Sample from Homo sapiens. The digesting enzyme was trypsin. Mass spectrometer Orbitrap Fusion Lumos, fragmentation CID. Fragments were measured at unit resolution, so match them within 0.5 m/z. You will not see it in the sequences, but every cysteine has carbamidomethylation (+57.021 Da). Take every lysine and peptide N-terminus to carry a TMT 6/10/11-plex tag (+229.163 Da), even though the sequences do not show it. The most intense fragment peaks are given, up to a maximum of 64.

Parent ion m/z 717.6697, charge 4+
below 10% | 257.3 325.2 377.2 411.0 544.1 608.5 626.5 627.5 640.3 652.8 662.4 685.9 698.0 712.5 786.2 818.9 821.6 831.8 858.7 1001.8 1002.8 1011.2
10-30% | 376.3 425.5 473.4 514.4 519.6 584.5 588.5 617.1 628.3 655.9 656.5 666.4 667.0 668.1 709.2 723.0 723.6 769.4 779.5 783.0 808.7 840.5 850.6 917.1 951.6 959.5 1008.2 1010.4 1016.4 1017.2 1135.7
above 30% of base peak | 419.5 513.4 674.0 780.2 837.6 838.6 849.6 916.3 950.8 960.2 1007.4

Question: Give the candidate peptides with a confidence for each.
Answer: GLAIQHPGTQVLIGTDSIPNLHK, 99%

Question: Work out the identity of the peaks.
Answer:
674.0 y17+++
419.5 y5++
837.6 y5
849.6 b6
950.8 y6 or b17-H2O++
513.4 y2
838.6 y5 iso1
916.3 b16++
1010.4 y17++
850.6 b6 iso1
666.4 b11++
376.3 y1
1016.4 b18++
779.5 b13++
617.1 b10++
1135.7 y8-NH3
519.6 y7++
655.9 y10++
959.5 b17++
425.5 b6++
723.0 b12++
584.5 b4
514.4 y2 iso1
821.6 a6
626.5 y3
818.9 y13++
712.5 b5 or y11++
608.5 y3-H2O
257.3 y2++
858.7 b15++
377.2 y1 iso1

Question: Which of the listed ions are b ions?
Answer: b4, b6, b10, b11, b12, b13, b15, b16, b17 and b18.